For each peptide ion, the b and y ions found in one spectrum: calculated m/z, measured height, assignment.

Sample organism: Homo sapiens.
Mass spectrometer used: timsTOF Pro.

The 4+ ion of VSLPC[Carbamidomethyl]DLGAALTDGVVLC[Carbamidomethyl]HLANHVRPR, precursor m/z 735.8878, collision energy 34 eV
272.17 <419> = y2
481.79 <787> = y8++
550.32 <321> = y9++
630.33 <505> = y10++
664.40 <281> = y5
672.30 <75> = b6
686.87 <413> = y11++
736.41 <999> = y12++
778.44 <69> = y6
785.39 <149> = b7
785.94 <310> = y13++
814.45 <551> = y14++
842.41 <235> = b8
849.48 <126> = y7
871.97 <752> = y15++
913.44 <368> = b9
922.49 <614> = y16++
979.03 <511> = y17++
984.48 <63> = b10
1014.55 <431> = y18++
1050.07 <344> = y19++
1078.58 <350> = y20++
1097.57 <207> = b11
1135.12 <316> = y21++
1192.63 <425> = y22++

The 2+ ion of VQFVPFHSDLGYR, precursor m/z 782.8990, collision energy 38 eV
228.13 <821> = b2
375.20 <999> = b3
395.20 <251> = y3
474.27 <411> = b4
508.29 <631> = y4
623.31 <282> = y5
710.35 <595> = y6
847.41 <386> = y7
855.45 <202> = b7
942.48 <337> = b8
994.47 <386> = y8
1057.51 <61> = b9
1091.53 <496> = y9
1190.60 <276> = y10
1337.66 <147> = y11

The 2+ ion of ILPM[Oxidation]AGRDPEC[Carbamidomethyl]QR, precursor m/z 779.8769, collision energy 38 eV
463.21 <412> = y3
689.30 <999> = y5
804.33 <342> = y6
870.45 <421> = b8
1096.55 <245> = b10

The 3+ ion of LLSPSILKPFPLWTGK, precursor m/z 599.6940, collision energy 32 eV
227.18 <371> = b2
305.18 <91> = y3
314.21 <471> = b3
351.20 <685> = y6++
411.26 <355> = b4
473.26 <405> = y8++
491.26 <281> = y4
498.29 <446> = b5
537.31 <471> = y9++
593.85 <652> = y10++
597.37 <190> = b11++
604.35 <405> = y5
650.39 <586> = y11++
693.91 <669> = y12++
701.40 <999> = y6
724.46 <396> = b7
742.44 <421> = y13++
785.95 <660> = y14++
797.47 <198> = b14++
842.50 <710> = y15++
945.52 <784> = y8
1073.61 <281> = y9
1096.68 <83> = b10
1186.70 <99> = y10

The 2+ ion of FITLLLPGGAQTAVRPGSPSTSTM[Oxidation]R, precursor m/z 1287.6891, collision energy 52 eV
475.29 <692> = b4
588.38 <999> = b5
1036.47 <577> = y10
1111.65 <128> = b11
1291.64 <256> = y12

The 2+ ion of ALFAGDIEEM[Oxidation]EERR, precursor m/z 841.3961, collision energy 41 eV
331.22 <583> = y2
332.20 <520> = b3
403.23 <947> = b4
460.26 <999> = b5
460.26 <780> = y3
575.28 <520> = b6
589.31 <468> = y4
688.37 <104> = b7
736.34 <385> = y5
817.41 <104> = b8
865.38 <458> = y6
1093.49 <437> = b10
1222.54 <114> = y9
1279.56 <229> = y10

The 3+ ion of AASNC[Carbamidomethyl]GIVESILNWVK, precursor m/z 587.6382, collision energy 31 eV
432.26 <761> = y3
561.21 <999> = b6
659.39 <642> = y5
674.29 <143> = b7
772.47 <511> = y6
773.36 <714> = b8
859.50 <619> = y7
902.40 <452> = b9
988.55 <274> = y8

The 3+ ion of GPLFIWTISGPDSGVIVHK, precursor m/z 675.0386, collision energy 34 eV
268.17 <781> = b3
284.17 <623> = y2
415.23 <475> = b4
476.27 <455> = y9++
496.32 <435> = y4
504.78 <623> = y10++
528.32 <999> = b5
548.29 <613> = y11++
652.41 <514> = y6
739.45 <425> = y7
854.47 <119> = y8
951.53 <524> = y9
1008.55 <930> = y10
1095.58 <692> = y11

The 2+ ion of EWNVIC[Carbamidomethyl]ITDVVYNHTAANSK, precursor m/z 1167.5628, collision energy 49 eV
430.17 <463> = b3
490.26 <492> = y5
529.24 <478> = b4
591.31 <550> = y6
642.32 <188> = b5
728.37 <304> = y7
802.36 <999> = b6
842.41 <348> = y8
915.44 <637> = b7
1005.47 <145> = y9
1104.54 <492> = y10

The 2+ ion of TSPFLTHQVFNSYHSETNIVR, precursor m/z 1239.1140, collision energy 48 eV
602.36 <149> = y5
784.40 <775> = b7
818.44 <641> = y7
912.46 <910> = b8
955.50 <999> = y8
1158.59 <939> = b10
1359.67 <537> = b12
1565.77 <179> = y13

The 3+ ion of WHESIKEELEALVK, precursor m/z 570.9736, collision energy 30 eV
246.18 <650> = y2
324.15 <566> = b2
359.27 <566> = y3
430.30 <852> = y4
453.19 <391> = b3
455.72 <398> = b7++
465.76 <503> = y8++
520.25 <454> = b8++
529.81 <300> = y9++
540.22 <342> = b4
559.34 <859> = y5
586.35 <447> = y10++
629.87 <314> = y11++
641.31 <175> = b10++
653.30 <321> = b5
672.43 <713> = y6
676.83 <475> = b11++
694.39 <545> = y12++
733.37 <510> = b12++
762.92 <643> = y13++
781.40 <217> = b6
801.47 <999> = y7
910.44 <356> = b7
930.51 <440> = y8
1039.48 <419> = b8
1058.61 <272> = y9

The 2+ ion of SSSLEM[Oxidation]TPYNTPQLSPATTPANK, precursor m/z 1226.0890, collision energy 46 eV
429.25 <708> = y4
530.29 <999> = y5
651.27 <736> = b6
752.31 <791> = b7
799.43 <999> = y8
1227.52 <930> = b11
1325.71 <333> = y13